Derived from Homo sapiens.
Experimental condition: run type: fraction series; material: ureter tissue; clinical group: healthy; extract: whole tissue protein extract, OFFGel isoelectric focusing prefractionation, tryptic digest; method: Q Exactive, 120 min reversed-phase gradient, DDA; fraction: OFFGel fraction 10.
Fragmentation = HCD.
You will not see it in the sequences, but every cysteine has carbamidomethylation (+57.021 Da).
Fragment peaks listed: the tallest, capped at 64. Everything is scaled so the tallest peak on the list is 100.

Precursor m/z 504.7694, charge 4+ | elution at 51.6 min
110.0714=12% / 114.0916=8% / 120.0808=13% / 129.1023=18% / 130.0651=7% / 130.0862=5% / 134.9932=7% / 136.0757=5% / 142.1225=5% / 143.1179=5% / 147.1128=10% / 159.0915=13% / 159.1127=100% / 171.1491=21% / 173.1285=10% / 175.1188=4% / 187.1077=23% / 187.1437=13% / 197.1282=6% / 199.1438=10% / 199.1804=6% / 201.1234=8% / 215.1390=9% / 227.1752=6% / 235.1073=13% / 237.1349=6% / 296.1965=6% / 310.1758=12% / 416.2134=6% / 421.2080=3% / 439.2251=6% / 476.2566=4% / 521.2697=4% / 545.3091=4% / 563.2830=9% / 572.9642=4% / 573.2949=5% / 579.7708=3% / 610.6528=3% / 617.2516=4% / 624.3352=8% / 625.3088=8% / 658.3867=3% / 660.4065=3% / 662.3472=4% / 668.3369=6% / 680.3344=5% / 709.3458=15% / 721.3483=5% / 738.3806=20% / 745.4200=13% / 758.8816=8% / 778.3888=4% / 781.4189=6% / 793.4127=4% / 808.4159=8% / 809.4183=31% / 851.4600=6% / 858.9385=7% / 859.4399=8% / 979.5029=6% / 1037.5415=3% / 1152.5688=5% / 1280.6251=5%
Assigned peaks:
mz,ion
159.1127,a2+
187.1077,b2+
171.1491,VV-CO internal
738.3806,y6+
129.1023,y1-H2O+
709.3458,y11++
159.0915,Imm-W
187.1437,LT-CO internal
310.1758,y2+
110.0714,Imm-H
173.1285,TV-CO internal
199.1438,VV internal
147.1128,y1+
215.1390,LT internal
859.4399,y14++ M+1
758.8816,y12++
624.3352,y5+
201.1234,TV internal
808.4159,y13++
858.9385,y14++
851.4600,y7+
237.1349,VH internal
197.1282,LT-H2O internal
1152.5688,y9+
573.2949,y14+++ M+1
130.0862,y1-NH3+
721.3483,y6-NH3+
1280.6251,y10+
136.0757,Imm-Y
572.9642,y14+++
421.2080,y3-H2O+
610.6528,y15+++
1037.5415,y8+
Candidate: SVLTVVHQDWLNGKEYK
Estimated confidence: 0.99
Other possibilities: n/a
Modified residues: none; Chemical formula: C92H142N24O27; Error: +0.4 ppm; Explained intensity: 65%; Protein match: Immunoglobulin heavy constant gamma 2 (IGHG2, P01859); Species: Homo sapiens; Observed mass: 2015.048 Da